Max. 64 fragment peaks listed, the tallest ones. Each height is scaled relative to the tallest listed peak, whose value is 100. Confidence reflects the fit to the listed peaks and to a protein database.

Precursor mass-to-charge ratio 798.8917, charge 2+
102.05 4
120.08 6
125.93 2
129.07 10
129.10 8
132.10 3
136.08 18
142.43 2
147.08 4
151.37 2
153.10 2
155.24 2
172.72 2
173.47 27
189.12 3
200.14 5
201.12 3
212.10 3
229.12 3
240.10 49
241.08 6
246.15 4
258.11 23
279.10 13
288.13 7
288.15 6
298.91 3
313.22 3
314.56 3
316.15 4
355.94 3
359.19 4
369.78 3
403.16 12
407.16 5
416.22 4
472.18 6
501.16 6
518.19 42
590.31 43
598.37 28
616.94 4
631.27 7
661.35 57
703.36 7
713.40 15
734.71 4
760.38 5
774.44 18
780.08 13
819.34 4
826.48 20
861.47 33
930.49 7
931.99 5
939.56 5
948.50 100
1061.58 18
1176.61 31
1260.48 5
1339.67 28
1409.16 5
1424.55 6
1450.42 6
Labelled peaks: 948.50 y10+, 661.35 y7+, 240.10 b2-H2O+, 590.31 y6+, 518.19 b4-H2O+, 861.47 y9+, 1176.61 y12+, 1339.67 y13+, 258.11 b2+, 774.44 y8+, 1061.58 y11+, 136.08 immonium Y, 279.10 internal YD, 403.16 b3-H2O+, 631.27 b5-H2O+, 930.49 y10-H2O+, 241.08 b2-NH3+, 288.15 internal LSS, 407.16 internal QYD, 200.14 internal AK, 102.05 a1+, 359.19 internal SSLA, 246.15 y3+, 416.22 internal AKSE, 316.15 internal DLS, 313.22 internal LAK, 229.12 internal DL, 189.12 y2+, 132.10 y1+, 201.12 internal LS
Matches:
* EQYDLSSLAKSEGGL: 99%
Modified residues: none
Molecular formula: C68H109N17O27
Matched intensity: 70%
Bonds covered: 11 of 14
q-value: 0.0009
Neutral mass: 1595.769 Da

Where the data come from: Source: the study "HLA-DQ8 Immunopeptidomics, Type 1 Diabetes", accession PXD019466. Taxon: Homo sapiens. Sample details: material: B lymphoblastoid cells (EBV-transformed), HLA-DQ8 immunopurified peptides; extract: anti-HLA-DQ immunoaffinity, acid elution. Prep note: protease digestion skipped. MS instrument: Orbitrap Fusion.